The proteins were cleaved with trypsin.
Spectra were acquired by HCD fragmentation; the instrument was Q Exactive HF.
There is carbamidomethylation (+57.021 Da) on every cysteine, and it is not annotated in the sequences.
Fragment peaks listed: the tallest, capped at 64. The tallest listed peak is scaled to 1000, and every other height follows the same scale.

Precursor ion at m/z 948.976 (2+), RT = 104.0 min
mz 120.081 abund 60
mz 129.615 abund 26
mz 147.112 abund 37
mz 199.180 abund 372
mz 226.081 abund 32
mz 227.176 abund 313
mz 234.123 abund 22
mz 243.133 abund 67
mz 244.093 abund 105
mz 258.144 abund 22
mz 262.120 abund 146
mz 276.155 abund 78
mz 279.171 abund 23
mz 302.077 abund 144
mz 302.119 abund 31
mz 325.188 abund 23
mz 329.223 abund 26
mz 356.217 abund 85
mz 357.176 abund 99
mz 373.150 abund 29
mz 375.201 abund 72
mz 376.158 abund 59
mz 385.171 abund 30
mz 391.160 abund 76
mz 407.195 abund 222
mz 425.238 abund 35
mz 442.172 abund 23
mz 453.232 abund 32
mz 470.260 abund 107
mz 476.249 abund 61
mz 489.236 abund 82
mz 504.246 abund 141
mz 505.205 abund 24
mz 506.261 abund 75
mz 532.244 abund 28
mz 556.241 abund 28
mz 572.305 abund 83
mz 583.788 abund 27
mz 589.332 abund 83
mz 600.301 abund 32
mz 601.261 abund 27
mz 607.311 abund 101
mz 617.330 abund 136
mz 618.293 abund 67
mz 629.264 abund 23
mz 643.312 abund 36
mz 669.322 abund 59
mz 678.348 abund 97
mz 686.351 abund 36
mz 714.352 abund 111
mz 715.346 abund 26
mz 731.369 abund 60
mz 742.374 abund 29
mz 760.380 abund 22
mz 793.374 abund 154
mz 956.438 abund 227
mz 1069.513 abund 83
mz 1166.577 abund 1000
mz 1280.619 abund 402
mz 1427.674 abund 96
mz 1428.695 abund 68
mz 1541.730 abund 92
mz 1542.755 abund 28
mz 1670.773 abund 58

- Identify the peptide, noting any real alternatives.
  ILENFNPIYDATVMEK
Match confidence: very high, 99%

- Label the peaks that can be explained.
  imm(F) 120.081, y1 147.112, a2 199.180, EN-H2O internal 226.081, b2 227.176, NF-CO internal 234.123, LE internal 243.133, EN internal 244.093, y2-H2O 258.144, NF internal 262.120, y2 276.155, NPI internal 325.188, b3 356.217, LEN internal 357.176, ENF-H2O internal 373.150, NFN internal 376.158, ENF internal 391.160, y3 407.195, b4-NH3 453.232, b4 470.260, y4-NH3 489.236, LENF internal 504.246, ENFN internal 505.205, y4 506.261, y10++ 583.788, a5 589.332, b5-NH3 600.301, y5 607.311, b5 617.330, y6 678.348, y12++ 714.352, b6 731.369, y7 793.374, y8 956.438, y9 1069.513, y10 1166.577, y11 1280.619, y12 1427.674, y13 1541.730, y14 1670.773

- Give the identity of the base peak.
  m/z 1166.577 represents y10, namely the last 10 residues (PIYDATVMEK), charge 1+.

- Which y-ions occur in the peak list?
  y1, y2, y3, y4, y5, y6, y7, y8, y9, y10, y11, y12, y13 and y14.